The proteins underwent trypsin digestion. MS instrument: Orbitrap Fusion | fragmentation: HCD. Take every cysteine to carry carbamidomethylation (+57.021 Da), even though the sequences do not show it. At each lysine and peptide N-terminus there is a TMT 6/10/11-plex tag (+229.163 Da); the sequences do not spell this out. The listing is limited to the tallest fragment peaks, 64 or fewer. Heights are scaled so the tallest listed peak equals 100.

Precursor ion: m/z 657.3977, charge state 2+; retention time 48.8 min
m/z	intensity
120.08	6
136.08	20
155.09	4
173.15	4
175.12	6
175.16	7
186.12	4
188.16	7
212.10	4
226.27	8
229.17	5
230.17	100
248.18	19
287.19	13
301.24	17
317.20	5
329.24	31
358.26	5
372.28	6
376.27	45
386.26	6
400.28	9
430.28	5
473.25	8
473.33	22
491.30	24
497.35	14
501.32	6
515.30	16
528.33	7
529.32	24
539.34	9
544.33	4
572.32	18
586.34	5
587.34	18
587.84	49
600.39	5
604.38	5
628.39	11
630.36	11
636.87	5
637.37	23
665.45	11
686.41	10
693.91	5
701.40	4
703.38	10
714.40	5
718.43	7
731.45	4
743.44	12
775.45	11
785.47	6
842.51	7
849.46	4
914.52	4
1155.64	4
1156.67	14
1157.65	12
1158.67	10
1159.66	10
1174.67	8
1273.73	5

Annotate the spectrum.
| m/z | ion |
|---|---|
| 376.27 | y1 |
| 539.34 | y2 |
| 686.41 | y3 |
| 785.47 | y4 |
| 914.52 | y5 |
| 287.19 | b1 |
| 400.28 | b2 |
| 529.32 | b3 |
| 628.39 | b4 |
| 775.45 | b5 |
| 358.26 | y1-H2O |
| 372.28 | a2 |
| 501.32 | a3 |
| 600.39 | a4 |
| 120.08 | imm(F) |
| 136.08 | imm(Y) |
| 230.17 | tag ion |

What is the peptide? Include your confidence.
GIEVFYK
Probability: 99%

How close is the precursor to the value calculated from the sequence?
The error is +0.9 ppm, given a calculated m/z of 657.3971.

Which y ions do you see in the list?
y1, y2, y3, y4 and y5.

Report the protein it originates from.
Sorting nexin-25 (SNX25, Q9H3E2), residues 368 to 374.